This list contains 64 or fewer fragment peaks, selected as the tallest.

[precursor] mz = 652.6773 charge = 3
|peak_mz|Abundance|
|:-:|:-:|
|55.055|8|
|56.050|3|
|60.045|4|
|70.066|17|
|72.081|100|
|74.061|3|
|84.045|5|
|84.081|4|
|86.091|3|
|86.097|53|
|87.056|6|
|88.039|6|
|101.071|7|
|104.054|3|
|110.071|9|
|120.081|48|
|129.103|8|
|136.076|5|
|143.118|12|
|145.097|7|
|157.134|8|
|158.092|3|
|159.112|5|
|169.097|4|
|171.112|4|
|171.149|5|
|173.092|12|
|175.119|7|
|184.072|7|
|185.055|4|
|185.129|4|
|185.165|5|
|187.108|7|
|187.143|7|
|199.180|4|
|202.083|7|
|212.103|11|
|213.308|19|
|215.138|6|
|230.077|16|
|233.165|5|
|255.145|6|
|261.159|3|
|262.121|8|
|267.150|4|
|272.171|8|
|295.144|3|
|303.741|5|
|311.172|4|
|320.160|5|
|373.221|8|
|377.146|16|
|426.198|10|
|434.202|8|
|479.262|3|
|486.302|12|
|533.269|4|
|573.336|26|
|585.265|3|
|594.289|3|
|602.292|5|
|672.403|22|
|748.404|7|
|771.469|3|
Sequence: TAFNPAPNVDSAVVSLTPR
Match probability: 99%
Formula: C86H138N24O28
Calculated mass: 1955.0112 Da
Precursor mass error: -0.6 ppm
Backbone bonds with an ion: 11 of 18
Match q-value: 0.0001
Peaks accounted for: 72.081 imm(V) | 86.097 imm(L/I) | 120.081 imm(F) | 573.336 y(5)+ | 672.403 y(6)+ | 70.066 imm(P) | 173.092 b(2)+ | 143.118 AV-CO internal | 486.302 y(4)+ | 212.103 NP internal | 426.198 PNVD internal | 373.221 y(3)+ | 434.202 b(4)+ | 262.121 FN internal | 272.171 y(2)+ | 187.108 VS internal | 145.097 a(2)+ | 175.119 y(1)+ | 187.143 LT-CO internal | 88.039 imm(D) | 87.056 imm(N) | 215.138 LT internal | 255.145 y(2)-NH3+ | 320.160 b(3)+ | 159.112 VS-CO internal | 602.292 b(6)+ | 171.112 AV internal | 311.172 PNV internal | 60.045 imm(S) | 169.097 PA internal | 585.265 b(6)-NH3+ | 771.469 y(7)+ | 479.262 PAPNV internal | 158.092 y(1)-NH3+ | 594.289 PAPNVD internal | 74.061 a(1)+

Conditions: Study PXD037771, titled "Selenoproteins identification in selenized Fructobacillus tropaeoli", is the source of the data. The sample derives from Fructobacillus tropaeoli. Sample details: strain: CRL 2034; material: cell-free extract; medium: MRSf; time: 24 h growth; extract: size-exclusion chromatography selenium peak fraction, trypsin digest. The protease here was trypsin. Note that the data were acquired on Q Exactive HF with HCD fragmentation.